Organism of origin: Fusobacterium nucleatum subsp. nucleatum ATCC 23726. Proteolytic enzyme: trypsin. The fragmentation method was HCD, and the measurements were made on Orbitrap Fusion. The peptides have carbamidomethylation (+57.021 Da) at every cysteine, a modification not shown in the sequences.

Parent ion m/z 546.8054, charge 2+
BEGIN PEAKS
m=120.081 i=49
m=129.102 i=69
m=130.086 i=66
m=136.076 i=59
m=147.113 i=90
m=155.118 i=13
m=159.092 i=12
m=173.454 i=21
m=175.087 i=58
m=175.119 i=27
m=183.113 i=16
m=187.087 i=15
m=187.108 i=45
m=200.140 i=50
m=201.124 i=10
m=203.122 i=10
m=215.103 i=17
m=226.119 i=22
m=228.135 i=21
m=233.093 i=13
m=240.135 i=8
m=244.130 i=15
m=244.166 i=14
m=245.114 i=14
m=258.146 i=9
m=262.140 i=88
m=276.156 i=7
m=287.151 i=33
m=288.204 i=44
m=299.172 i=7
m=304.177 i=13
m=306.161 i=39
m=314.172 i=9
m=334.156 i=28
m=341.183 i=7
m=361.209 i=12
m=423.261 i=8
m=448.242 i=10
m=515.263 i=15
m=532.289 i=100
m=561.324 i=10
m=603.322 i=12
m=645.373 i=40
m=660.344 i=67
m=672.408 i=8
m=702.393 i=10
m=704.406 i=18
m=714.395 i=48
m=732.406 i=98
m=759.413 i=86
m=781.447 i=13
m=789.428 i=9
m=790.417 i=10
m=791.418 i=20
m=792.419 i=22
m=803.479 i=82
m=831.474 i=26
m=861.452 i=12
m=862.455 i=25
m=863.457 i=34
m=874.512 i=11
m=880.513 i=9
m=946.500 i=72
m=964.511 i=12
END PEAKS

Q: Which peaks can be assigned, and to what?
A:
120.081  imm(F)
129.102  y1-H2O
130.086  y1-NH3
147.113  y1
183.113  IS-H2O internal
187.108  SV internal
201.124  IS internal
215.103  VD internal
244.130  y2-H2O
245.114  y2-NH3
262.140  y2
287.151  b2-NH3
304.177  b2
361.209  y3
448.242  y4
515.263  b4-NH3
532.289  b4
561.324  y5
645.373  b5
704.406  a6
714.395  b6-H2O
732.406  b6
803.479  a7
831.474  b7
946.500  b8

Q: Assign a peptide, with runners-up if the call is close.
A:
  FRIDISVDK (99%)

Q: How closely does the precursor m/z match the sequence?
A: -1.2 ppm, based on a calculated m/z of 546.8060.